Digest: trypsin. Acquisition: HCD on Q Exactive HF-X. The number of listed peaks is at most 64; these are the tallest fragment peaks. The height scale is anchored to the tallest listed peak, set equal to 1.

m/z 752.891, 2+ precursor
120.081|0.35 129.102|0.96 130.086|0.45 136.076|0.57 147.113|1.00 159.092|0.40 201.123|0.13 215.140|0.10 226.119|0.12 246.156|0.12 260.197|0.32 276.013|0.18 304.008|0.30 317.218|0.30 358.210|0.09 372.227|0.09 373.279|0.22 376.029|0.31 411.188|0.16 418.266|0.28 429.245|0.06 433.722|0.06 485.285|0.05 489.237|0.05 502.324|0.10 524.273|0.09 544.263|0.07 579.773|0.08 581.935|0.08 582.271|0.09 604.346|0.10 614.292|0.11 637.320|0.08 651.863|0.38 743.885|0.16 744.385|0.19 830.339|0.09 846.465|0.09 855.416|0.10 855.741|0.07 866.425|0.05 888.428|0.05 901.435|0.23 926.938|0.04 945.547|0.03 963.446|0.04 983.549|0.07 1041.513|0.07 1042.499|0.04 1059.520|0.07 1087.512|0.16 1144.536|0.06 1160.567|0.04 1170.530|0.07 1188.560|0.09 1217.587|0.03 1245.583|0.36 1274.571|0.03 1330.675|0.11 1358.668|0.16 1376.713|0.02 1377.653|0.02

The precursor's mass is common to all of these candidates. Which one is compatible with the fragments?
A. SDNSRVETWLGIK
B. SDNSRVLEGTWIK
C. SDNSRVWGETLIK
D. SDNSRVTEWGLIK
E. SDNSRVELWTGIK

E, sequence SDNSRVELWTGIK.

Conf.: 0.99
Matched peaks:
129.102: y1-H2O
130.086: y1-NH3
147.113: y1
159.092: Imm-W
260.197: y2
317.218: y3
418.266: y4
544.263: b9²⁺
604.346: y5
614.292: b11-H2O²⁺
651.863: y11²⁺
743.885: parent-H2O²⁺
744.385: parent-NH3²⁺
846.465: y7
901.435: b8
945.547: y8
1059.520: a9
1087.512: b9
1160.567: a10
1188.560: b10
1217.587: a11
1245.583: b11
1330.675: a12
1358.668: b12